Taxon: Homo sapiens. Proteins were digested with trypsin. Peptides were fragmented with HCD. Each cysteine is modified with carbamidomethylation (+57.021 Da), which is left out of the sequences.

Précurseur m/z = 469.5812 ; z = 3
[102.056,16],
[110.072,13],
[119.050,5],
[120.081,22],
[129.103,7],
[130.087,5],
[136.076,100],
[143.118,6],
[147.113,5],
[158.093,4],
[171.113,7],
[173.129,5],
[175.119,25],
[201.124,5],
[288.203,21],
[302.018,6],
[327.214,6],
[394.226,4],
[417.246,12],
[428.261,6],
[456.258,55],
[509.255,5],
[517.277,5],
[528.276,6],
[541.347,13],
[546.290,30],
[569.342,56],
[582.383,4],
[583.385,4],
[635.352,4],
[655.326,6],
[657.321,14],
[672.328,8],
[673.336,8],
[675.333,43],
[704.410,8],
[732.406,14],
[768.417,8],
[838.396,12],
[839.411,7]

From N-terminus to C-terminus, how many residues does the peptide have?
A total of 11 residues.

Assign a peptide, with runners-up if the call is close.
- RVAELYEEELR | 0.99

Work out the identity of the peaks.
y1: 175.12
y2: 288.20
y3: 417.25
y4: 546.29
y5: 675.33
y6: 838.40
b3: 327.21
b4: 456.26
b5: 569.34
b6: 732.41
y1-NH3: 158.09
y4-H2O: 528.28
y5-H2O: 657.32
a4: 428.26
a5: 541.35
a6: 704.41
internal VA-CO: 143.12
internal VA: 171.11
imm E: 102.06
imm Y: 136.08

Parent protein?
Desmin (DES, P17661), residues 150 to 160.

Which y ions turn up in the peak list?
y1, y2, y3, y4, y5 and y6.

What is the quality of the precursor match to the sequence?
The theoretical m/z is 469.5807, which gives an error of +1.2 ppm.

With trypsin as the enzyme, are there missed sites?
The peptide has 1, after R1.